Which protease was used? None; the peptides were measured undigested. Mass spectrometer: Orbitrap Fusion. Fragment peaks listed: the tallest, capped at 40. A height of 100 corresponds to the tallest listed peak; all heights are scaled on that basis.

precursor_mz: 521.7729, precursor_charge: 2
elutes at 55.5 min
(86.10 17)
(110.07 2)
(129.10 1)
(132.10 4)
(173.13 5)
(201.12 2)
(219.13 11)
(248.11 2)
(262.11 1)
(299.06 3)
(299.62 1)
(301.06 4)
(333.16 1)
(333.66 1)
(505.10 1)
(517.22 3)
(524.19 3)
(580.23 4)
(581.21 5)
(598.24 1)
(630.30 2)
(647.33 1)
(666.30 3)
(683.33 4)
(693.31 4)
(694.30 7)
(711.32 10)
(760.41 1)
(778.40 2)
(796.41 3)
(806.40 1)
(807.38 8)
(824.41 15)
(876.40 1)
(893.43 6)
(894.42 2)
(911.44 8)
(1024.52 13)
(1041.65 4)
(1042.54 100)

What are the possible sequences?
QM(ox)QHGLISI (0.99)

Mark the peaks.
132.10 -> y1; 219.13 -> y2; 598.24 -> b5; 299.62 -> b5^2+; 711.32 -> b6; 824.41 -> b7; 911.44 -> b8; 201.12 -> y2-18; 524.19 -> b4-17; 262.11 -> b4-18^2+; 580.23 -> b5-18; 581.21 -> b5-17; 647.33 -> b6-64; 693.31 -> b6-18; 694.30 -> b6-17; 760.41 -> b7-64; 806.40 -> b7-18; 807.38 -> b7-17; 893.43 -> b8-18; 894.42 -> b8-17; 683.33 -> a6; 796.41 -> a7; 1042.54 -> prec; 86.10 -> L/I immonium; 110.07 -> H immonium

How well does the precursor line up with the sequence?
Against the calculated m/z of 521.7711, the error is +3.4 ppm.

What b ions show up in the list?
b5, b6, b7 and b8.

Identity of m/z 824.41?
mz=824.41; ion=b7; description=the first 7 residues (QMQHGLI), charge 1+

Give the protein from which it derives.
Ral GTPase-activating protein subunit alpha-1 (RALGAPA1, Q6GYQ0), residues 1496 to 1504.